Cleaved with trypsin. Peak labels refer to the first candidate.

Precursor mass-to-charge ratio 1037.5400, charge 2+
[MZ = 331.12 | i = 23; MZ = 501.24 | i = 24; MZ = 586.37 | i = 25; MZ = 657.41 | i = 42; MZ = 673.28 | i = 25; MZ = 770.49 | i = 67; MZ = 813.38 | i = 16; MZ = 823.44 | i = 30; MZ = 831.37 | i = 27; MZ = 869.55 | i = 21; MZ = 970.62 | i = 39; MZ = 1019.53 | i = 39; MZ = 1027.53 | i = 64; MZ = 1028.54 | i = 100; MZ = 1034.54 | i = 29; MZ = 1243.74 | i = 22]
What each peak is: 586.37 [y5] | 657.41 [y6] | 770.49 [y7] | 869.55 [y8] | 970.62 [y9] | 1243.74 [y12] | 331.12 [b3] | 501.24 [b5] | 673.28 [b7] | 1028.54 [parent-H2O++]
ID: TNDVAGDGTTTATVLAQAIVR (very likely)
Formula: C86H148N26O33
Calculated monoisotopic mass: 2073.0702 Da
Precursor mass error: -2.3 ppm
Explained intensity: 65%
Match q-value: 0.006
Precursor neutral mass: 2073.065 Da